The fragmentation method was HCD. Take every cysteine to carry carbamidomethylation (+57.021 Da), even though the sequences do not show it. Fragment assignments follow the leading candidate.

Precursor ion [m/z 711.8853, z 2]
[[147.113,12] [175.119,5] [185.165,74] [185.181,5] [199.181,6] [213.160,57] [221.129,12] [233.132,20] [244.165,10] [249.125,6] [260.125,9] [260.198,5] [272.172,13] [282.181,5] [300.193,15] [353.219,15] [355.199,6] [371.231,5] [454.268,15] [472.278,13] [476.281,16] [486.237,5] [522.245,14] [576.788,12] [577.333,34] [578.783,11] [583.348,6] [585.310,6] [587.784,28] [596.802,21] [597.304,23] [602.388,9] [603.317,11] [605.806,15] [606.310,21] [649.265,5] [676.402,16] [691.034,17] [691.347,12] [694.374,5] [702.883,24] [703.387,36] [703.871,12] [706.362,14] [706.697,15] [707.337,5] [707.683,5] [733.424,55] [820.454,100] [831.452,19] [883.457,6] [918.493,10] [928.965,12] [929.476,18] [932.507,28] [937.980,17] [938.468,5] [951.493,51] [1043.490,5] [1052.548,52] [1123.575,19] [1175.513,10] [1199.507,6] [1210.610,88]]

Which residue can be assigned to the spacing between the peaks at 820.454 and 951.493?
A residue mass of 131.040, that of methionine (M), matches the observed gap of 131.039.

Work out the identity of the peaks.
y1	175.119
y4	476.281
y5	577.333
y6	676.402
y7	733.424
y8	820.454
y9	951.493
y10	1052.548
y11	1123.575
y12	1210.610
y12++	605.806
b2	213.160
b3	300.193
b4	371.231
b5	472.278
b6	603.317
y12-H2O++	596.802
y12-NH3++	597.304
b3-H2O	282.181
b4-H2O	353.219
b5-H2O	454.268
b6-H2O	585.310
b10-H2O	929.476
a2	185.165
precursor-H2O++	702.883
internal-SAT	260.125
y12++ M+1	606.310
precursor-H2O++ M+1	703.387

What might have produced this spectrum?
LVSATMSGVTTSLR
Confidence: 99%